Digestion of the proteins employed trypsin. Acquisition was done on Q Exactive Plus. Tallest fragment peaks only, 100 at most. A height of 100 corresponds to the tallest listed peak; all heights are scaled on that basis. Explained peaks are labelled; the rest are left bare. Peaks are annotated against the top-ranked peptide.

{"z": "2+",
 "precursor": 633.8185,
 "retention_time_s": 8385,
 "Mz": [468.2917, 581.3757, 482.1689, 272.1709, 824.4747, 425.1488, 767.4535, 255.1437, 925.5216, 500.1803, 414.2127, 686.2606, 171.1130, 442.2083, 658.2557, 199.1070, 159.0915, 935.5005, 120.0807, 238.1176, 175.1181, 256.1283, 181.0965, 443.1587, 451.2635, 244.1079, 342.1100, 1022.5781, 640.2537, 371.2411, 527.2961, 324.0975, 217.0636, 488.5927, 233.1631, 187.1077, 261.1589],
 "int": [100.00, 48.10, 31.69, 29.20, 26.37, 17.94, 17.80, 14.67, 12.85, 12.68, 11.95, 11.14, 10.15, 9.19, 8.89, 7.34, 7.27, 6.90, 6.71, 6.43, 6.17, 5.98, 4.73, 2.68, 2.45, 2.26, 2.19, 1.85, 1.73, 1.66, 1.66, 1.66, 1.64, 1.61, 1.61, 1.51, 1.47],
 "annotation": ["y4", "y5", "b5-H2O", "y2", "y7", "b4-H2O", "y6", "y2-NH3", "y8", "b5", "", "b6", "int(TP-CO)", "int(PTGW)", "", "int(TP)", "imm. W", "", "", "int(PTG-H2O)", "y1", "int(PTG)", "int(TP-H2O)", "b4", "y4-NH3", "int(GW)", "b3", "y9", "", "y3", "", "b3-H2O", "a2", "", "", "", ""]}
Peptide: C[Pyro-carbamidomethyl]TPTGWIPVPR
Assignment confidence: 75%